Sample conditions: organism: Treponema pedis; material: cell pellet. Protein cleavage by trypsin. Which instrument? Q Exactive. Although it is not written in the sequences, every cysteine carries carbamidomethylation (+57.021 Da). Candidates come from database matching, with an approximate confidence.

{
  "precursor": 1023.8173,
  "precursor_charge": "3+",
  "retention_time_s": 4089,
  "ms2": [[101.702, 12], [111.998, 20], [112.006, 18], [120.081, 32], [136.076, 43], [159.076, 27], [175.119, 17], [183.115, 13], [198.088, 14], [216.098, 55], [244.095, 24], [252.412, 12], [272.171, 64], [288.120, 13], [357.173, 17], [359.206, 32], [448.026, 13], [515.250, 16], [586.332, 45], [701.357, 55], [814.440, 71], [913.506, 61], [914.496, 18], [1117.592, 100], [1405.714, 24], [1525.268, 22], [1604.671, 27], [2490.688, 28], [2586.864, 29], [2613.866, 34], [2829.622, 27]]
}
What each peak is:
y1 +R 175.119
y2 +P 272.171
y3 +S 359.206
y5 +NL 586.332
y6 +D 701.357
y7 +L 814.440
y8 +V 913.506
y10 +GF 1117.592
b2 +TG 159.076
b3 +G 216.098
b6 +LAD 515.250
b3-H2O 198.088
int. EN 244.095
int. ADT 288.120
immonium F 120.081
immonium Y 136.076
Peptide matches:
1. TGGLADTIENYNEETGEGTGFVLDNLSPR, 90%
Chemical formula: C130H201N35O51
Mass error: +2.9 ppm
Matched intensity: 68%
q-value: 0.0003
Protein match: Glycogen synthase (glgA, S6A4N1)
Neutral mass: 3068.430 Da